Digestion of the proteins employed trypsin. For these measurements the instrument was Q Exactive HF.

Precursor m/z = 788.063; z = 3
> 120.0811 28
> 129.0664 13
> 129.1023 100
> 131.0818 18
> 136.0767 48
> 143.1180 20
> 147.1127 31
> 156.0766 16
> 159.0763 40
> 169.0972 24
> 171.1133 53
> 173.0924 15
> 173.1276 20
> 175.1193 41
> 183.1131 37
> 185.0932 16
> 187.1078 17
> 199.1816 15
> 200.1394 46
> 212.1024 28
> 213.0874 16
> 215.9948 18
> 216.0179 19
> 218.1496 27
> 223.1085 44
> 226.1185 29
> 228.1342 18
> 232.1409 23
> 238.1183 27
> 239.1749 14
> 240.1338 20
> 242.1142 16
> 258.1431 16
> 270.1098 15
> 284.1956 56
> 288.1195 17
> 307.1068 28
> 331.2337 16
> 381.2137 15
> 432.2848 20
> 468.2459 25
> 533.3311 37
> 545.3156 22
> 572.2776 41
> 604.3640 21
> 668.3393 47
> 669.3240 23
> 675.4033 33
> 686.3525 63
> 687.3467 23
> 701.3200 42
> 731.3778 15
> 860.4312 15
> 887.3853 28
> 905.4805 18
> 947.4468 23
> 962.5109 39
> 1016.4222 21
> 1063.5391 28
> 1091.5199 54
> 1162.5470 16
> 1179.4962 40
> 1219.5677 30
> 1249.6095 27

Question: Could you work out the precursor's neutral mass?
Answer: 2361.167 Da = 3 × (m/z − 1.00728).

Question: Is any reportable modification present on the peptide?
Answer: Modifications to report: none.

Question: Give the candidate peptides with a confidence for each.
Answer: QVGLSSNPASTAGETGTEAATTLAK
Chance of being right: 99%

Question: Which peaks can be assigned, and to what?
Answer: {"y1-H2O": 129.10, "y1": 147.11, "a2": 200.14, "y2": 218.15, "b2": 228.13, "internal GLS-H2O": 240.13, "internal GLS": 258.14, "internal GET-H2O": 270.11, "internal GET": 288.12, "y3": 331.23, "b4-NH3": 381.21, "y4": 432.28, "b5-NH3": 468.25, "y5": 533.33, "y6": 604.36, "b7-H2O": 668.34, "b7-NH3": 669.32, "y7": 675.40, "b7": 686.35, "y9": 905.48, "y10": 962.51, "y13": 1249.61}
Apparently also in the isolation window: VAIIYEADEPNEGR, 2+, precursor 788.39. Ions: b2 171.11, y1 175.12, y2 232.14, b3 284.20, y5 572.28, y6 701.32, y8 887.39, y9 1016.42, y10 1179.50